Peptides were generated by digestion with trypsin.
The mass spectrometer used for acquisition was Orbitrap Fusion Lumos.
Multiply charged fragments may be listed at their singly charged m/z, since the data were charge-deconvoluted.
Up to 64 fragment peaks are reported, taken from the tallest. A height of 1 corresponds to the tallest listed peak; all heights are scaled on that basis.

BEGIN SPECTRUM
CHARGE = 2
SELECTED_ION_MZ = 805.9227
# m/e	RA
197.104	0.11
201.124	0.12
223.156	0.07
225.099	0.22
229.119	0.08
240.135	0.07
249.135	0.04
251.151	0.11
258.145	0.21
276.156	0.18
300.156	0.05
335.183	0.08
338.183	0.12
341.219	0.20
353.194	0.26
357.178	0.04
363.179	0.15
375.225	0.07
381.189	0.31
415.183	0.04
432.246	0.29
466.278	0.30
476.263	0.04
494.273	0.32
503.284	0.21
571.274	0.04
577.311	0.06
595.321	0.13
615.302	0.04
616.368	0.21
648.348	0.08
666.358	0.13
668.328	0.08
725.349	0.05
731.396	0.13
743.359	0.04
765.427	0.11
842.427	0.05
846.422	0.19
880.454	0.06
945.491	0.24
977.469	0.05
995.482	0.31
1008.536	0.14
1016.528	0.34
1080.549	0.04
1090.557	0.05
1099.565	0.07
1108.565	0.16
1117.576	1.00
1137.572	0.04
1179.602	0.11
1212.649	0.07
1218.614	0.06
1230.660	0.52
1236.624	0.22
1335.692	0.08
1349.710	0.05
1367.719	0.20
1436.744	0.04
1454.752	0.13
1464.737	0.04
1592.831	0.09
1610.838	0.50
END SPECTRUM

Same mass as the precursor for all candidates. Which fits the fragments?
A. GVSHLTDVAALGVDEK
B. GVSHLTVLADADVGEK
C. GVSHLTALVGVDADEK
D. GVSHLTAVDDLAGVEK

Answer D: GVSHLTAVDDLAGVEK. Looking at matched b and y ions, we get 13 for A, 13 for B, 13 for C and 25 for D.

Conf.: 99%
Peak identities: int SH-28 197.104; int DL-28 201.124; int HL-28 223.156; int SH 225.099; int DL 229.119; int HL 251.151; y2-18 258.145; y2 276.156; int DLA 300.156; int SHL 338.183; int LAGV 341.219; a4 353.194; int DLAG 357.178; b4-18 363.179; y3 375.225; b4 381.189; int DDLA 415.183; y4 432.246; a5 466.278; b5-18 476.263; b5 494.273; y5 503.284; b6-18 577.311; b6 595.321; y6 616.368; b7-18 648.348; b7 666.358; y7 731.396; b8 765.427; y8 846.422; b9 880.454; y9 945.491; b10-18 977.469; b10 995.482; y10 1016.528; b11-18 1090.557; y11-18 1099.565; b11 1108.565; y11 1117.576; b12 1179.602; y12-18 1212.649; b13-18 1218.614; y12 1230.660; b13 1236.624; b14 1335.692; y13-18 1349.710; y13 1367.719; y14-18 1436.744; y14 1454.752; b15 1464.737; precursor 1610.838